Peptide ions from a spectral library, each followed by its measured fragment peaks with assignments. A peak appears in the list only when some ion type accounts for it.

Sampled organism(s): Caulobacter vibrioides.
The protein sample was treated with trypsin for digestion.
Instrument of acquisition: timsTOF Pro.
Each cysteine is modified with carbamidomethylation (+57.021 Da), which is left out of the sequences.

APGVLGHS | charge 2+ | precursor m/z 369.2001
{300.130, 51}(y3)  {308.169, 24}(internal-LGH)  {325.184, 45}(b4)  {413.213, 311}(y4)  {494.276, 23}(y5-H2O)
{512.282, 74}(y5)  {551.292, 286}(y6-H2O)  {561.312, 63}(internal-PGVLGH)  {569.305, 999}(y6)  {648.342, 49}(y7-H2O)
{666.352, 767}(y7)
Conf.: 99%

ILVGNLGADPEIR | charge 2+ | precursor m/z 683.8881
{288.205, 45}(y2)  {480.276, 234}(b5-NH3)  {484.245, 109}(y9-NH3(2+))  {497.272, 95}(y4-NH3)  {497.305, 59}(b5)
{514.291, 462}(y4)  {562.287, 130}(y11-NH3(2+))  {570.804, 129}(y11(2+))  {627.348, 90}(y12(2+))  {629.313, 110}(y5)
{757.378, 999}(y7)  {853.463, 64}(b9)  {870.465, 237}(y8)  {984.502, 68}(y9)  {1041.536, 438}(y10)
{1140.604, 43}(y11)  {1253.699, 42}(y12)
Conf.: 99%